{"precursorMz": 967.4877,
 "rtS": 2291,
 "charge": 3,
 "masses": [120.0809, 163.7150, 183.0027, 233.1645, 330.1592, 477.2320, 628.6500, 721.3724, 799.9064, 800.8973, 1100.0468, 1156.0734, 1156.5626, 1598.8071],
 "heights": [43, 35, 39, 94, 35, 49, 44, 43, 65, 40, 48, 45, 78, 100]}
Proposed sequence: FIDTILDENQLPQTLTSYSPC[+71.0371]FRK (prob. 35%)
Ions assigned:
721.37 y5
1598.81 y13
799.91 y13²⁺
1156.07 y19²⁺
477.23 b4
233.16 a2
120.08 imm F

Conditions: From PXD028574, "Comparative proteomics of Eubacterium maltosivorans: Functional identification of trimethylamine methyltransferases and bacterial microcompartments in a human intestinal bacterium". Sample organism: Eubacterium maltosivorans. Eubacterium maltosivorans, a human gut bacterium, was grown on different quaternary amines (carnitine, choline, betaine) and a further condition to identify proteins such as trimethylamine methyltransferases and bacterial microcompartment proteins involved in their degradation. Each condition was done in two biological replicates and analysed by shotgun proteomics. Sample conditions: material: cells; medium: basal medium with 2.5 g/L peptone and 2.5 g/L yeast extract; time: late exponential phase. Proteolysis: trypsin. These are HCD spectra acquired on Orbitrap Exploris 480.